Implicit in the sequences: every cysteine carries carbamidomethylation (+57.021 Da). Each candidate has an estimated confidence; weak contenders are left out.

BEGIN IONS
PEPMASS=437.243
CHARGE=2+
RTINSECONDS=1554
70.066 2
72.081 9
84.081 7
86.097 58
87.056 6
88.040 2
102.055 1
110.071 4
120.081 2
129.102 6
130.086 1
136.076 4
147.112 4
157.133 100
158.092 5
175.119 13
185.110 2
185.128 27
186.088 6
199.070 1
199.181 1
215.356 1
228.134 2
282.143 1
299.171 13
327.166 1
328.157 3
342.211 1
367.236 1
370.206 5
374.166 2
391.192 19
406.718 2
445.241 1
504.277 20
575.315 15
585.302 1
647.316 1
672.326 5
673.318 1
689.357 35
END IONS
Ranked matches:
- AINALSER | 0.99
Elemental formula: C36H64N12O13
Calculated mass: 872.4716 Da
Matched intensity: 85%
Backbone bonds with an ion: 5 of 7
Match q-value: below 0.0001
Protein: Zinc carboxypeptidase A 1 (100123215, A0A7M7IRB7)
Protein positions: 326-333
Taxon: Nasonia vitripennis
Neutral mass: 872.471 Da
Fragment ions:
- imm. L/I, 86.097
- imm. N, 87.056
- imm. E, 102.055
- a(2), 157.133
- y(1)-NH3, 158.092
- y(1), 175.119
- b(2), 185.128
- int. NA, 186.088
- int. IN, 228.134
- b(3)-NH3, 282.143
- b(3), 299.171
- a(4), 342.211
- b(4), 370.206
- y(3)-NH3, 374.166
- y(3), 391.192
- y(4), 504.277
- y(5), 575.315
- y(6)-NH3, 672.326
- y(6), 689.357

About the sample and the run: The sample was taken from Nasonia vitripennis. Enzyme used for proteolysis: trypsin. Instrument = Q Exactive HF.